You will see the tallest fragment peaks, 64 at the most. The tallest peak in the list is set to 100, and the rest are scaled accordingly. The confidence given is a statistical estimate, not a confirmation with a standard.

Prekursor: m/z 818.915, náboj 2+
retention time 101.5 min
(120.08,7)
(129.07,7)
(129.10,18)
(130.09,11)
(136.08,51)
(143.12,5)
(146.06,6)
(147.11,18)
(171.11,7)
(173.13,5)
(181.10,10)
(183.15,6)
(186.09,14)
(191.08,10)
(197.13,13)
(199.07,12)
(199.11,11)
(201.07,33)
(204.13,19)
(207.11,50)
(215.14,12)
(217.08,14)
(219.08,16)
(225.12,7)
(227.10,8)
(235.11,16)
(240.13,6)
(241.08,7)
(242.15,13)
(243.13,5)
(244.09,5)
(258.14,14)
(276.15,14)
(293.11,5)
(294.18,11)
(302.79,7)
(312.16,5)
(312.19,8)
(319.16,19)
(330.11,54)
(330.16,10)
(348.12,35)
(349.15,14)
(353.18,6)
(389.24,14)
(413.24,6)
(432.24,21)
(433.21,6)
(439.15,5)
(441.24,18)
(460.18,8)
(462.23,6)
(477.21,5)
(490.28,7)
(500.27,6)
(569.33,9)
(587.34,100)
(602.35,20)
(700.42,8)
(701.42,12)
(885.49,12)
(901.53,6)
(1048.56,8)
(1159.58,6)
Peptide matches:
1) MSEIQYGQIPTLEK: high, 99%
Chemical formula: C72H117N17O24S
Backbone bonds with an ion: 10 of 13
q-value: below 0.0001
Protein: Chaperone protein ClpB (clpB, B4EUX6)
Protein positions: 498-511
Fragment annotation: 147.11: y1, 276.15: y2, 389.24: y3, 490.28: y4, 587.34: y5, 700.42: y6, 885.49: y8, 1048.56: y9, 219.08: b2, 348.12: b3, 129.10: y1-H2O, 130.09: y1-NH3, 258.14: y2-H2O, 569.33: y5-H2O, 1159.58: y10-NH3, 201.07: b2-H2O, 330.11: b3-H2O, 191.08: a2, 171.11: internal PT-CO, 181.10: internal PT-H2O, 186.09: internal GQ, 197.13: internal TL-H2O, 199.07: internal SE-H2O, 199.11: internal PT, 215.14: internal TL, 217.08: internal SE, 225.12: internal EI-H2O, 242.15: internal IQ, 243.13: internal EI, 294.18: internal IPT-H2O, 312.16: internal SEI-H2O, 312.19: internal IPT, 330.16: internal SEI, 441.24: internal PTLE, 462.23: internal IQYG, 477.21: internal QYGQ, 136.08: immonium Y

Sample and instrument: Organisms in this study: Candida albicans and Proteus mirabilis HI4320. Sample details: strain: HI4320; medium: KBM cell culture medium; treatment: none (unconditioned medium); time: 5 h. The peptides result from digestion with trypsin. Source instrument: Q Exactive HF.